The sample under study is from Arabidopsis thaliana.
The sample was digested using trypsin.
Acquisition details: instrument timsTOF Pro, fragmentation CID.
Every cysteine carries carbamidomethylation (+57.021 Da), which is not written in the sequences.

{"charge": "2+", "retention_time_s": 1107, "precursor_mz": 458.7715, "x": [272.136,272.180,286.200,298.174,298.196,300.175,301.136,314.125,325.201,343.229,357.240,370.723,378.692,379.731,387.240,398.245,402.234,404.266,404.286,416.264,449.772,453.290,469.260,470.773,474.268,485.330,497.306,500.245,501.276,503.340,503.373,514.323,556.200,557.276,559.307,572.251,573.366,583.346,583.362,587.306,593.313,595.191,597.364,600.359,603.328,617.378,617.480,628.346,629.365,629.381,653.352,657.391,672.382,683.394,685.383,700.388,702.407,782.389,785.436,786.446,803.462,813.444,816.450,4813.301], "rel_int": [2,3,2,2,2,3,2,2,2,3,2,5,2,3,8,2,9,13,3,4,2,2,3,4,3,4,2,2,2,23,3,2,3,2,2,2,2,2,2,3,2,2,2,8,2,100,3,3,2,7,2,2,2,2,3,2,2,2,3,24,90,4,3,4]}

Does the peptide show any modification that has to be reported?
Negative.

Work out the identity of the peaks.
617.378  y5
803.462  y6
503.340  y4
404.266  y3
402.234  y6^2+
600.359  y5-NH3
387.240  y3-NH3
485.330  y4-H2O
272.180  a2
300.175  b2
449.772  parent-H2O^2+

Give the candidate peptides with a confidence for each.
  IWNVTKR (confident)

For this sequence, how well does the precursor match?
The calculated m/z equals 458.7718; accordingly, the error equals -0.6 ppm.

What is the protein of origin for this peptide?
Large ribosomal subunit protein eL21z/eL21y (RPL21A, Q43291), residues 64 to 70 (other genes whose proteins hold it: 3).

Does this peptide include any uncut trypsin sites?
Yes, 1; the enzyme did not cut after K6.

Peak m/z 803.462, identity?
m/z 803.462 is labelled y6, which refers to the last 6 residues (WNVTKR), charge 1+.